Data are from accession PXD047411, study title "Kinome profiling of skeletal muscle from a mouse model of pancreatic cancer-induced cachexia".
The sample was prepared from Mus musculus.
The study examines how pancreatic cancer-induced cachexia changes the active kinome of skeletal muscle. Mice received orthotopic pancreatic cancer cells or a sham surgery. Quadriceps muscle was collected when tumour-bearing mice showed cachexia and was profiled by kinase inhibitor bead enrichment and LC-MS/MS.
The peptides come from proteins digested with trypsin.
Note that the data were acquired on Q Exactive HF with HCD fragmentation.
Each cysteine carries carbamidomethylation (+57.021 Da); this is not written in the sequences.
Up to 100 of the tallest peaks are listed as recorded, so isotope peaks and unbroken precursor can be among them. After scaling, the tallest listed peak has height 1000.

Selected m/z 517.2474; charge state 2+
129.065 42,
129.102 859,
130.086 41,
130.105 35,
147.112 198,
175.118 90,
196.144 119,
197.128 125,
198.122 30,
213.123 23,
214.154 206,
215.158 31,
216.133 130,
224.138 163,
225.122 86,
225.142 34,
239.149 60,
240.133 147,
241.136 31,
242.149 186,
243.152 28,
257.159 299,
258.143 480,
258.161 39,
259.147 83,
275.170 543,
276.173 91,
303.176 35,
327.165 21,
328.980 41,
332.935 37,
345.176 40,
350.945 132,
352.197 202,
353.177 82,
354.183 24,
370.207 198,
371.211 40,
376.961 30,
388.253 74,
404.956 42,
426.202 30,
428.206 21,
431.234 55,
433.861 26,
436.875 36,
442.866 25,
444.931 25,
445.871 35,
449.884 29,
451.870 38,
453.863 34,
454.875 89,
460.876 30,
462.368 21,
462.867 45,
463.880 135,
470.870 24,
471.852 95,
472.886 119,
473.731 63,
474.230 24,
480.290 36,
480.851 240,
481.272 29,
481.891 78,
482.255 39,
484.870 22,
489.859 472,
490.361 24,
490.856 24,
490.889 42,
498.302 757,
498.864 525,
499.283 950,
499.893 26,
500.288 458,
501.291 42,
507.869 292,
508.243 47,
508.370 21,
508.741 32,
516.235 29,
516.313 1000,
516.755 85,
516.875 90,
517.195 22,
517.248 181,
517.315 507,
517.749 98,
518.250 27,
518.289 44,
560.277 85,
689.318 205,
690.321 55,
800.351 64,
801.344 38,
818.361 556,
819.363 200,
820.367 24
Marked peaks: 175.118 y1, 198.122 b2-H2O, 216.133 b2, 303.176 y2, 327.165 b3-H2O, 345.176 b3, 431.234 y3, 473.731 y7^2+, 474.230 y7^2+ M+1, 508.243 precursor-H2O^2+, 508.741 precursor-H2O^2+ M+1, 517.248 precursor^2+, 517.749 precursor^2+ M+1, 518.250 precursor^2+ M+2, 560.277 y4, 689.318 y5, 690.321 y5 M+1, 800.351 y6-H2O, 818.361 y6, 819.363 y6 M+1, 820.367 y6 M+2
ID: SKEEEQQR - 0.90
Modified residues: none | Chemical formula: C40H68N14O18 | Mass error: -3.2 ppm | Backbone bonds with an ion: 7 of 7